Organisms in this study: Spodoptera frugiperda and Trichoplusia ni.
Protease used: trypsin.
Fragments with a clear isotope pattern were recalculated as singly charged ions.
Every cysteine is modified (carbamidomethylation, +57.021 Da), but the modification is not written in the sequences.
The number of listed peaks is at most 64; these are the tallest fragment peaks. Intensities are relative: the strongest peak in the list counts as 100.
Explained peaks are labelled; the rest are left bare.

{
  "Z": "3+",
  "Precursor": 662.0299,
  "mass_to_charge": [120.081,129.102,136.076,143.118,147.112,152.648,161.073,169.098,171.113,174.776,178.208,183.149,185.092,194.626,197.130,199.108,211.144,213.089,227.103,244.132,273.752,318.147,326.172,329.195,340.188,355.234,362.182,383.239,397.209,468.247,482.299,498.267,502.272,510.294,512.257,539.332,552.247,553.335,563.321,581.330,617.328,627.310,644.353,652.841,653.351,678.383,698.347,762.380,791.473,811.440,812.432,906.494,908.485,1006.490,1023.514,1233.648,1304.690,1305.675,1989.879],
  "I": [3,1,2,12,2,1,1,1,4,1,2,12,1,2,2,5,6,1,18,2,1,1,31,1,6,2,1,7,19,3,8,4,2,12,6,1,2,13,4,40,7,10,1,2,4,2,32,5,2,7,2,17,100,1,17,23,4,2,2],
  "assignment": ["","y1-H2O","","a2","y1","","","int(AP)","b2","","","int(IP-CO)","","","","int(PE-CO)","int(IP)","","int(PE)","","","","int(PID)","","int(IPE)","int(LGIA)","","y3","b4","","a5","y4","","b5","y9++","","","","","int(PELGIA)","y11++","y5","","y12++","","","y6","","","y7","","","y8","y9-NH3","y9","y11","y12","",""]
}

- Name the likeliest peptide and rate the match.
  GIPELGIAPIDPLAEDHVK (secure)

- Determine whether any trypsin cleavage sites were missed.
  None present.